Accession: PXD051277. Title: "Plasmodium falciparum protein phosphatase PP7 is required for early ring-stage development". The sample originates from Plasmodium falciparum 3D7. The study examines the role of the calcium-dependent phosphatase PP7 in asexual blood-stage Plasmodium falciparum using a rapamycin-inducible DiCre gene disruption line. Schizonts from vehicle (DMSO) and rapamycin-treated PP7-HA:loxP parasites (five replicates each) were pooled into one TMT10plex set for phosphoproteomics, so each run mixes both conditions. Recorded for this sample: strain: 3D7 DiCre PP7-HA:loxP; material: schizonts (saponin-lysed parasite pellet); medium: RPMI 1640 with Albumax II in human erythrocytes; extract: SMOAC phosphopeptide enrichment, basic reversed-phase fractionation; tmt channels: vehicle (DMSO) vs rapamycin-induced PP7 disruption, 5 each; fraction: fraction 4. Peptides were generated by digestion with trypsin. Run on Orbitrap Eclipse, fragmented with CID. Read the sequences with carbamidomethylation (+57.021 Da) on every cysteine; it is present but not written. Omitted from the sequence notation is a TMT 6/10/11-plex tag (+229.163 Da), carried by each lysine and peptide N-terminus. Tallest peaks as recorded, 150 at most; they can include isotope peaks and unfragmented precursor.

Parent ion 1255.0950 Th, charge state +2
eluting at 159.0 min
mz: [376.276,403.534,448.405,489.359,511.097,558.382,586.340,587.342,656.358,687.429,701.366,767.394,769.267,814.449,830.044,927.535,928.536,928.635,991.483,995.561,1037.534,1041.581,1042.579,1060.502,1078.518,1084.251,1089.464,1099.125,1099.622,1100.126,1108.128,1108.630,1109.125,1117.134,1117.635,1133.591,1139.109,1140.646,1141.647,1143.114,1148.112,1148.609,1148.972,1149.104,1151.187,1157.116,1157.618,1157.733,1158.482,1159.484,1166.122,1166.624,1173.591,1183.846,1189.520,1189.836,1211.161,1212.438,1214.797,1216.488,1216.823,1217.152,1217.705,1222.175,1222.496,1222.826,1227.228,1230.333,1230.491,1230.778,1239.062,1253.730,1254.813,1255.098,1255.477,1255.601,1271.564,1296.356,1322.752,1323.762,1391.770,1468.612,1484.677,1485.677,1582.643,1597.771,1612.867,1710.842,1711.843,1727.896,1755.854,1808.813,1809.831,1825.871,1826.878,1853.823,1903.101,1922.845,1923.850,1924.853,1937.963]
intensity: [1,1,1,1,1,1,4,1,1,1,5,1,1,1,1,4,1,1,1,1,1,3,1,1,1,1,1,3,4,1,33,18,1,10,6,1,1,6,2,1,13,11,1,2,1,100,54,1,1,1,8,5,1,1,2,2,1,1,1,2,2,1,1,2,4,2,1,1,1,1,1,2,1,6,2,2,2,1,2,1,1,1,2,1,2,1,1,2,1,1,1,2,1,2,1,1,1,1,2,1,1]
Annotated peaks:
- y1, 376.28
- y2, 489.36
- y3-H3PO4, 558.38
- b4, 586.34
- b4 13C, 587.34
- y3, 656.36
- y4-H3PO4, 687.43
- b5, 701.37
- y4-H2O, 767.39
- b6, 814.45
- b7, 927.54
- b7 13C, 928.54
- y6-H3PO4, 991.48
- b8, 1041.58
- b8 13C, 1042.58
- y6, 1089.46
- b9, 1140.65
- b9 13C, 1141.65
- y7-H3PO4, 1158.48
- y7-H3PO4 13C, 1159.48
- prec(2+), 1255.10
- prec(2+) 13C, 1255.60
- y8-H3PO4, 1271.56
- b11-H3PO4, 1322.75
- b11-H3PO4 13C, 1323.76
- y9, 1468.61
- y10-H3PO4, 1484.68
- y10-H3PO4 13C, 1485.68
- y10, 1582.64
- y11-H3PO4, 1597.77
- y12-H3PO4, 1710.84
- y12-H3PO4 13C, 1711.84
- b14-H3PO4, 1755.85
- y12, 1808.81
- y12 13C, 1809.83
- y13-H3PO4, 1825.87
- y13-H3PO4 13C, 1826.88
- b14, 1853.82
- b15-H3PO4, 1922.85
- y13, 1923.85
- y13 13C, 1924.85
Match: IAGDDLLNVLS[Phospho]S[Phospho]HES[Phospho]LK
Confidence: 98%
Intensity explained: 18%
Backbone bonds with an ion: 10 of 16
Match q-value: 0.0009
From protein: BSD domain-containing protein (PF3D7_0323600, O97305)
Position in protein: 176-192
Organism: Plasmodium falciparum
Measured neutral mass: 2508.175 Da